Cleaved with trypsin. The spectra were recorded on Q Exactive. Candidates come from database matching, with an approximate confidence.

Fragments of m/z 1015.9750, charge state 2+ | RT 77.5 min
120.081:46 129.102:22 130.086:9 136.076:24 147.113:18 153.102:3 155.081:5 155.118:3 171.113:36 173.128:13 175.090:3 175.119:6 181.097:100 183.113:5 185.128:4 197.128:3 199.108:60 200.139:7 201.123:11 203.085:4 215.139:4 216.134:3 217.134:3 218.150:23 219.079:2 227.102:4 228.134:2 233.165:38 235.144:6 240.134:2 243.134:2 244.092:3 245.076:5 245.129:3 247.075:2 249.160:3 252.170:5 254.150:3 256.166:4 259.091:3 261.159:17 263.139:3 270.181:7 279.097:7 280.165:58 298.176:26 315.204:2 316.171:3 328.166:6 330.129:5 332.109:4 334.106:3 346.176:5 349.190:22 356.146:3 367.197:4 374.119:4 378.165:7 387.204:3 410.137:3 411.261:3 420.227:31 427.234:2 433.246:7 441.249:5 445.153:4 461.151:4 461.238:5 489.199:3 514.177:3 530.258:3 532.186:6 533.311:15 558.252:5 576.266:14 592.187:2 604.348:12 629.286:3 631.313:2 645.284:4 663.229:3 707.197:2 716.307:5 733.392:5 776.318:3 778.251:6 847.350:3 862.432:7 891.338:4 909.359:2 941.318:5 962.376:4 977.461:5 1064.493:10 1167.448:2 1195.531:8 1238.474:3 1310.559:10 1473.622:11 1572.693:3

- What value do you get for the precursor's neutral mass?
  2029.935 Da = 2 × (m/z − 1.00728).

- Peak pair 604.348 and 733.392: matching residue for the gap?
  Gap of 129.044 observed, consistent with residue mass 129.043 for glutamate (E).

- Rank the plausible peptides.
  * LFPTVYDMSDEEALAMAK | 0.99

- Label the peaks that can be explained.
  * 147.113 = y1
* 218.150 = y2
* 349.190 = y3
* 420.227 = y4
* 533.311 = y5
* 604.348 = y6
* 733.392 = y7
* 862.432 = y8
* 977.461 = y9
* 1064.493 = y10
* 1195.531 = y11
* 1310.559 = y12
* 1473.622 = y13
* 1572.693 = y14
* 261.159 = b2
* 129.102 = y1-H2O
* 130.086 = y1-NH3
* 200.139 = y2-H2O
* 201.123 = y2-NH3
* 441.249 = b4-H2O
* 233.165 = a2
* 256.166 = ALA internal
* 280.165 = PTV-H2O internal
* 298.176 = PTV internal
* 316.171 = LAM internal
* 328.166 = FPT-H2O internal
* 330.129 = EEA internal
* 332.109 = SDE internal
* 334.106 = DMS internal
* 346.176 = FPT internal
* 374.119 = DEE internal
* 378.165 = VYD internal
* 387.204 = ALAM internal
* 410.137 = YDM internal
* 445.153 = DEEA internal
* 461.151 = SDEE internal
* 461.238 = PTVY internal
* 576.266 = PTVYD internal
* 120.081 = imm. F
* 136.076 = imm. Y